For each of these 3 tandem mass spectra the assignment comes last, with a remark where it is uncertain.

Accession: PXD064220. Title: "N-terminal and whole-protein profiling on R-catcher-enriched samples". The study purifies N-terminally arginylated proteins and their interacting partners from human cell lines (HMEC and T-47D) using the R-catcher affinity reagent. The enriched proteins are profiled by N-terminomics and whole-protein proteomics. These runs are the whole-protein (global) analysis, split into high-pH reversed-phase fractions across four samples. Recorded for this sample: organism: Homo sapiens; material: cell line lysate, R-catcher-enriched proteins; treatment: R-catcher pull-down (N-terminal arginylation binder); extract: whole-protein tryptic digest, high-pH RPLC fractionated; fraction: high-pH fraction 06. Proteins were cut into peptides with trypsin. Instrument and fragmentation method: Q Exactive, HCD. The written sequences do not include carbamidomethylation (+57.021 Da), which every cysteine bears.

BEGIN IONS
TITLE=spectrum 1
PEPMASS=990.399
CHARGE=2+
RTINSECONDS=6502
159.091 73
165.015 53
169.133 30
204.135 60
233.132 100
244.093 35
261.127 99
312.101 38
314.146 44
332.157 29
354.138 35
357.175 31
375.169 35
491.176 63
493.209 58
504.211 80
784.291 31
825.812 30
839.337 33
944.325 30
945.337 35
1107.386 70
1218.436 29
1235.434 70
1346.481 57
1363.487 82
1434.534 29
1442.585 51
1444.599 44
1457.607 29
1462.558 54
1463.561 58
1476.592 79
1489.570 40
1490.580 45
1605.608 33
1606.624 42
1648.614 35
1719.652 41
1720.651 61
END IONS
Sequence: M[Oxidation]LNELQQYCDEWQGGA, carrying a sodium ion in place of a proton (+21.982 Da) at an undetermined site
Chance of being right: 0.90
Neutral mass: 1978.783 Da
Peak assignments:
- Imm-W, 159.091
- a2, 233.132
- int. NE, 244.093
- b2, 261.127
- y4-H2O, 314.146
- y4, 332.157
- int. LNE, 357.175
- b3, 375.169
- b4, 504.211
- y7, 784.291
- y8, 944.325
- y9, 1107.386
- y10-NH3, 1218.436
- y10, 1235.434
- y11-NH3, 1346.481
- y11, 1363.487
- b11, 1462.558
- b11 iso1, 1463.561
- y12, 1476.592
- y13, 1605.608
- y13 iso1, 1606.624
- b12, 1648.614
- y14, 1719.652
- y14 iso1, 1720.651

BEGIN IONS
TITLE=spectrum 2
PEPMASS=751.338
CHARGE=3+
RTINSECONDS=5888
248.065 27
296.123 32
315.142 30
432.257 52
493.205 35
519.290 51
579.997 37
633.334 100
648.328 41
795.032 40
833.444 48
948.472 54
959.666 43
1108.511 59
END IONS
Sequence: QWEVPDTASECDSLNSSIGR via the M+1 peak
Chance of being right: 0.90
Formula: C92H143N27O37S
Intensity explained: 61%
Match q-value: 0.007
Neutral mass: 2250.992 Da (M+1 peak)
Peak assignments:
- b2, 315.142
- y4, 432.257
- y5, 519.290
- y6, 633.334
- y8, 833.444
- y9, 948.472
- y10, 1108.511

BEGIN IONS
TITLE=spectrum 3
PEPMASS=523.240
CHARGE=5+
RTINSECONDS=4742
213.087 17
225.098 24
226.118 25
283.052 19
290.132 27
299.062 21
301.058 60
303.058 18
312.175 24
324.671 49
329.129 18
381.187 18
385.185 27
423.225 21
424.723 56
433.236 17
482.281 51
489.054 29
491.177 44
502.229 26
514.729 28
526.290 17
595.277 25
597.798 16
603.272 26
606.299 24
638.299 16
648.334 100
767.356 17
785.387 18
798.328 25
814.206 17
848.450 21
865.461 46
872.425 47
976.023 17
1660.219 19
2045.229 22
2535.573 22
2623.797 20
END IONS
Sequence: no confident match
Neutral mass: 2611.164 Da